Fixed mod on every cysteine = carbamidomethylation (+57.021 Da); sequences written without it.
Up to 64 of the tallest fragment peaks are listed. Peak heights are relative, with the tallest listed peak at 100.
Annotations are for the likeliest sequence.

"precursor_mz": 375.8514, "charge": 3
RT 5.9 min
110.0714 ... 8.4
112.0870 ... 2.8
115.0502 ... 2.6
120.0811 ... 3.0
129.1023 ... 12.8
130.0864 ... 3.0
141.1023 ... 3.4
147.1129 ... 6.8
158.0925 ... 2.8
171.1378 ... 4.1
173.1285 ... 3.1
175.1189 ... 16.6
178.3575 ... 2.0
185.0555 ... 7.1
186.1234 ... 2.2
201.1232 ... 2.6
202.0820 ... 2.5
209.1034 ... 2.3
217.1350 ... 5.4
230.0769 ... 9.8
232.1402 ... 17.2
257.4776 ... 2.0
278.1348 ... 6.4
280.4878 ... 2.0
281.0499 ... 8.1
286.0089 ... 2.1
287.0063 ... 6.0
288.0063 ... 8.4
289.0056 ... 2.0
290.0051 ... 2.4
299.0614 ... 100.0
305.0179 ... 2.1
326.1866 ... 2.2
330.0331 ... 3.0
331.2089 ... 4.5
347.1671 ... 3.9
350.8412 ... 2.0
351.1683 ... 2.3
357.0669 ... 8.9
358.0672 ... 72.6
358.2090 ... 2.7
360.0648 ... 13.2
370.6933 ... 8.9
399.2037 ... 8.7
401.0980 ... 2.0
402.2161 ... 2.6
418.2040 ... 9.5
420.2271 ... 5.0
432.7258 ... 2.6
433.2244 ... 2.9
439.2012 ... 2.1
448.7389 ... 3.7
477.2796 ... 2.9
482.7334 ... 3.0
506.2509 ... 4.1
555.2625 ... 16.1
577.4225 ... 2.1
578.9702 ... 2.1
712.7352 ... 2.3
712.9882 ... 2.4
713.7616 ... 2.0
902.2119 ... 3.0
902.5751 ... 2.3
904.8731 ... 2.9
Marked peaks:
175.1189	y1 +R
232.1402	y2 +G
347.1671	y3 +D
418.2040	y4 +A
555.2625	y5 +H
278.1348	y5++
399.2037	y6++ +K(gg)
448.7389	y7++ +V
230.0769	b2 +DN
158.0925	y1-NH3
202.0820	a2
110.0714	H immonium
112.0870	R-NH3 immonium
Match: DNVK(gg)HADGR
Confidence in the match: confident, 98%
Competing matches: -
Elemental formula: C44H72N18O17; Calculated monoisotopic mass: 1124.5323 Da; Precursor error: +0.1 ppm; Matched intensity: 23%; Bond coverage: 7 of 8; Source protein: Sterol 24-C-methyltransferase (A0A0F7SW91); Location: 5-13; Organism: Phaffia rhodozyma

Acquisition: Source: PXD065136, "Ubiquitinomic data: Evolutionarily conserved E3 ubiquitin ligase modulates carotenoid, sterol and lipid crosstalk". The biological material was derived from Phaffia rhodozyma. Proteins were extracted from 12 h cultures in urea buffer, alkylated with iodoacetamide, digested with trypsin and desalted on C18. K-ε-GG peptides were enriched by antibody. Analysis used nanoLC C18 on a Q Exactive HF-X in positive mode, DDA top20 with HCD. Cleavage enzyme: trypsin. MS2 spectra: HCD, acquired on Q Exactive HF-X.